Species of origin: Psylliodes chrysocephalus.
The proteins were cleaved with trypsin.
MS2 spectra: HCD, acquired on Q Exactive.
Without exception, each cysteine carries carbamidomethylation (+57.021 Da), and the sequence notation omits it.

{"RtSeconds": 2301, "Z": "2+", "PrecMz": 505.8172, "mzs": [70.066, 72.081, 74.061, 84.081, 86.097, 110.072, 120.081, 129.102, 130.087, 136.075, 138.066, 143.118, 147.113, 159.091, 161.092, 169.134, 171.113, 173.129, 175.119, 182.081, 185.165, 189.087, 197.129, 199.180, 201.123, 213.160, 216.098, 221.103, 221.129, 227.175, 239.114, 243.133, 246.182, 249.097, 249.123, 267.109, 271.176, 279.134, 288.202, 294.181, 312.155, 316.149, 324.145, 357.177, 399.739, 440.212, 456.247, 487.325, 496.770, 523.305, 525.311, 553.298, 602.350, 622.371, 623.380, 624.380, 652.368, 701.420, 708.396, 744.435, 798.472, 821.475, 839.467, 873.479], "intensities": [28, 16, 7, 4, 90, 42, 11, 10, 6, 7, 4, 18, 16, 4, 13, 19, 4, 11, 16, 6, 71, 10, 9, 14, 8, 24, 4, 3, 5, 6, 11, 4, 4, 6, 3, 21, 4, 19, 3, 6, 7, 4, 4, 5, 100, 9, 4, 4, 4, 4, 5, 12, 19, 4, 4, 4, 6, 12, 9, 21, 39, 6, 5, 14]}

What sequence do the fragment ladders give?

Precursor m/z 505.8172, charge 2+, neutral mass 1009.620 Da.

y series, read from the C-terminus, starting from water plus a proton (19.018):
y1 147.113: +128.095 = K
y2 246.182: +99.069 = V
y4 487.325: +241.143 = a gap that fits L/I + Q (order open)
y5 602.350: +115.025 = D
y6 701.420: +99.070 = V
y7 798.472: +97.052 = P
Final y -> MH+: 212.16 = a gap that fits L/I + V (order open)

b ions, from the N-terminus, starting at a proton (1.007):
b2 213.160: +212.153 = a gap that fits L/I + V (order open)
b? 652.368: +439.208 = a gap, left open
Gap between the last b ion and the whole peptide (MH+, less water): 340.25 = a gap, left open

From b 652.368, y 487.325 and the neutral mass: 128.06 = Q
From b 652.368, y 246.182 and the neutral mass: 113.08 = L/I

Sequence with mass gaps: [gap 212.153]PVDQLVK. I and L are not distinguished.

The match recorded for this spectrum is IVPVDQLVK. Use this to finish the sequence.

The gap of 212.153 is IV, calculated 212.152.
Whole peptide: calculated 1009.617 Da, measured 1009.620.

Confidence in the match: confident
Interpreted peaks: immonium P at 70.07; immonium V at 72.08; immonium K-NH3 at 84.08; immonium L/I at 86.10; y1-H2O at 129.10; y1-NH3 at 130.09; y1 at 147.11; VP-CO internal at 169.13; a2 at 185.17; VP internal at 197.13; b2 at 213.16; y2 at 246.18; PVD internal at 312.16; DQL internal at 357.18; y7++ at 399.74; PVDQ internal at 440.21; VDQL internal at 456.25; y4 at 487.33; PVDQL internal at 553.30; y5 at 602.35; b6 at 652.37; y6 at 701.42; y7 at 798.47